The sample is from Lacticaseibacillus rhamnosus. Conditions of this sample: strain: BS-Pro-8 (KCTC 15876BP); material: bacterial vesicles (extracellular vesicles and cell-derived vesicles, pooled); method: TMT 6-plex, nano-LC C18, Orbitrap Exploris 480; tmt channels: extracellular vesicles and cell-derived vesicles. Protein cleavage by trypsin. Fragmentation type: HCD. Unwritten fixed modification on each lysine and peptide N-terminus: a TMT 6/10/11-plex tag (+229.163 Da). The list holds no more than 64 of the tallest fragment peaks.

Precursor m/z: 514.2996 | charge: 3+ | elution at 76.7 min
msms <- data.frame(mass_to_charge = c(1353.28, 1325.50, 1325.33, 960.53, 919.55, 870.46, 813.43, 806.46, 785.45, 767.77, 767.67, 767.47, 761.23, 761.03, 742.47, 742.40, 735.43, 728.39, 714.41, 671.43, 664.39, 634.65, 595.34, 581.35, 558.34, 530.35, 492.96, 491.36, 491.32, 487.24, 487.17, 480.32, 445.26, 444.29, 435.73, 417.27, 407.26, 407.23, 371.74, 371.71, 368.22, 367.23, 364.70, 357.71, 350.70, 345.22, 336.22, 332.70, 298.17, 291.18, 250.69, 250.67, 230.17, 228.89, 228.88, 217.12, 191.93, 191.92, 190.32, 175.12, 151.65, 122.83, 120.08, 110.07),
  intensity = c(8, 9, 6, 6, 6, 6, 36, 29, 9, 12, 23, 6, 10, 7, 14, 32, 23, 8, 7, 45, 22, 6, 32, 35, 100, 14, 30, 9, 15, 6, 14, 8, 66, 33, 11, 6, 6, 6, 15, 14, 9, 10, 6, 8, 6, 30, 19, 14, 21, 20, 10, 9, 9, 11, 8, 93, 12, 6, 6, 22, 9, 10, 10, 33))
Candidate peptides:
1) SGAILAAM[Oxidation]HVGLR	high, 99%
Modifications: oxidation on M8
Calculated monoisotopic mass: 1539.8758 Da
Precursor error: +0.7 ppm
Share of listed intensity explained: 52%
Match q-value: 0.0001
Protein: Methionine aminopeptidase (map, A0A179XRR0)
Location: 16-28
Species: Lacticaseibacillus rhamnosus
Neutral mass: 1539.877 Da
Residues whose order the peaks leave open: S1-A3, G11-L12
Annotation:
175.12  y1
345.22  y3
444.29  y4
581.35  y5
291.18  y5²⁺
728.39  y6
364.70  y6²⁺
870.46  y8
435.73  y8²⁺
445.26  b3
558.34  b4
671.43  b5
742.47  b6
960.53  b8
664.39  y6-CH4SO
332.70  y6-CH4SO²⁺
735.43  y7-CH4SO
806.46  y8-CH4SO
919.55  y9-CH4SO
417.27  a3
530.35  a4
492.96  precursor-CH4SO³⁺
110.07  imm. H
230.17  intact tag